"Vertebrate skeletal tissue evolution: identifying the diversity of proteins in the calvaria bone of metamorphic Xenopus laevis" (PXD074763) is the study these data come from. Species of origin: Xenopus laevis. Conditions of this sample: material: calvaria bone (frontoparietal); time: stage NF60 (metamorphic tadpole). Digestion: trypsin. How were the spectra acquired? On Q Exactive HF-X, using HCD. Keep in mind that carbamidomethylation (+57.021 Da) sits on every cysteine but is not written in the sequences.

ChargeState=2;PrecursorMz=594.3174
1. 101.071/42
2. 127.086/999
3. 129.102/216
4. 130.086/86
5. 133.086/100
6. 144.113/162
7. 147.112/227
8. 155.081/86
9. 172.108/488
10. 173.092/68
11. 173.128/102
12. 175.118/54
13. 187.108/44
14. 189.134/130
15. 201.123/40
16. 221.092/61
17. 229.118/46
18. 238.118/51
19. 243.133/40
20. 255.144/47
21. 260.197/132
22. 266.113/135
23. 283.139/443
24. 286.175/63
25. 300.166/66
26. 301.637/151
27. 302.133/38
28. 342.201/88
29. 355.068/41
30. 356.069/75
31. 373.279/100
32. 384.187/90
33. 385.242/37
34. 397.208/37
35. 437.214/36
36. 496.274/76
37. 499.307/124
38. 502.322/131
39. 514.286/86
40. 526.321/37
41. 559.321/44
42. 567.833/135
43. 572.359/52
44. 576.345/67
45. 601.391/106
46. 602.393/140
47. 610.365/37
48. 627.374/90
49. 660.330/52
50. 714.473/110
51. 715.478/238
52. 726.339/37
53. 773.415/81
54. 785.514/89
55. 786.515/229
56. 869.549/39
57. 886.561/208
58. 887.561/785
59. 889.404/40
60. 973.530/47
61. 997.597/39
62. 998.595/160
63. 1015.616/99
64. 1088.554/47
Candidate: VDSLLENLER
Chance of being right: 0.90
Modified residues: none; Elemental formula: C50H86N14O19; Residues whose order the peaks leave open: E6-E9
Fragment annotation: y1 175.12 | a2 187.11 | b3 302.13 | b4-18 397.21 | y5 660.33 | y6 773.42 | y8 973.53 | y9 1088.55